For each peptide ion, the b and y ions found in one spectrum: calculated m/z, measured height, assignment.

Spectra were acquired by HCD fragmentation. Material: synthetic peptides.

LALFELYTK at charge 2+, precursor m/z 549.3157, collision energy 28
913.503: 100 [y7]
800.419: 87 [y6]
185.128: 73 [b2]
653.350: 44 [y5]
984.540: 43 [y8]
457.255: 17 [y7²⁺]
298.213: 16 [b3]
524.308: 16 [y4]
411.224: 14 [y3]
248.160: 9 [y2]
147.113: 4 [y1]
574.324: 3 [b5]
400.713: 2 [y6²⁺]
445.281: 1 [b4]

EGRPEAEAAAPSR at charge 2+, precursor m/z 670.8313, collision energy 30
606.310: 100 [y12²⁺]
998.490: 78 [y10]
343.172: 55 [b3]
982.459: 35 [b10]
572.315: 34 [y6]
175.119: 26 [y1]
772.395: 23 [y8]
499.749: 22 [y10²⁺]
569.268: 21 [b5]
769.348: 20 [b7]
359.204: 12 [y3]
1166.544: 11 [b12]
701.358: 10 [y7]
501.278: 8 [y5]
577.799: 7 [y11²⁺]
911.422: 7 [b9]
430.241: 6 [y4]
840.385: 5 [b8]

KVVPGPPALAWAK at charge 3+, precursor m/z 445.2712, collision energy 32
481.313: 100 [b5]
756.440: 53 [y7]
404.229: 15 [y3]
475.266: 14 [y4]
588.350: 13 [y5]
659.388: 13 [y6]
427.250: 11 [y8²⁺]
327.239: 10 [b3]
218.150: 8 [y2]
159.094: 6 [imm(W)]
378.724: 6 [y7²⁺]
147.113: 5 [y1]
746.456: 4 [b8]
289.687: 3 [b6²⁺]
578.366: 3 [b6]
504.287: 2 [y10²⁺]
853.493: 2 [y8]
910.515: 2 [y9]
228.171: 1 [b2]
338.213: 1 [b7²⁺]

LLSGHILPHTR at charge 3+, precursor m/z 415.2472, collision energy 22
509.283: 100 [y9²⁺]
510.278: 38 [y4]
565.825: 33 [y10²⁺]
227.175: 16 [b2]
508.288: 11 [b5]
623.362: 11 [y5]
437.256: 10 [y7²⁺]
736.446: 7 [y6]
255.643: 5 [y4²⁺]
465.767: 5 [y8²⁺]
621.372: 4 [b6]
175.119: 2 [y1]
311.190: 2 [b6²⁺]
413.226: 2 [y3]
276.167: 1 [y2]
734.456: 1 [b7]